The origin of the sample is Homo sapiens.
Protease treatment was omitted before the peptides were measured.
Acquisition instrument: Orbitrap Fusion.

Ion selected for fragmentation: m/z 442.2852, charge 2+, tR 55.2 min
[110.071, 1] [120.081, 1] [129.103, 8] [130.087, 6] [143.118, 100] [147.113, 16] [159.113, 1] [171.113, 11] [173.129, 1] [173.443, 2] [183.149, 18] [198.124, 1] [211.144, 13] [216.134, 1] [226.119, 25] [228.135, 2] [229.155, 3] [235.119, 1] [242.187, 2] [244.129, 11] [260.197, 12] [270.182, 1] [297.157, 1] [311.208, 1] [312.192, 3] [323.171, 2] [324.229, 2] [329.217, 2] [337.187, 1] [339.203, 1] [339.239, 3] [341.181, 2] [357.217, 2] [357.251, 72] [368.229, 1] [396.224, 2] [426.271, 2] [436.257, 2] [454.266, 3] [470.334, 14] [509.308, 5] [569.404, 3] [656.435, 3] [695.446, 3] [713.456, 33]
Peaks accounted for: y(1) +K 147.113, y(2) +L 260.197, y(3) +P 357.251, y(4) +L 470.334, y(5) +V 569.404, y(6) +S 656.435, y(7) +G 713.456, b(2) +GI 171.113, b(3) +G 228.135, y(1)-18 129.103, y(1)-17 130.087, y(2)-18 242.187, y(3)-18 339.239, y(7)-18 695.446, b(4)-18 297.157, b(5)-18 396.224, b(6)-18 509.308, a(2) 143.118, internal LP-28 183.149, internal LP 211.144, internal GSV-18 226.119, internal GSV 244.129, internal LPL 324.229, internal IGSV 357.217
Best candidate: GIGSVLPLK (very strong, 99%)
Chemical formula: C41H74N10O11
Calculated monoisotopic mass: 882.5539 Da
Backbone bonds with an ion: 7 of 8
Protein match: Ribonucleoprotein PTB-binding 2 (RAVER2, Q9HCJ3)
Residues: 450-458
Species: Homo sapiens
Residues the ladder does not order: G1-I2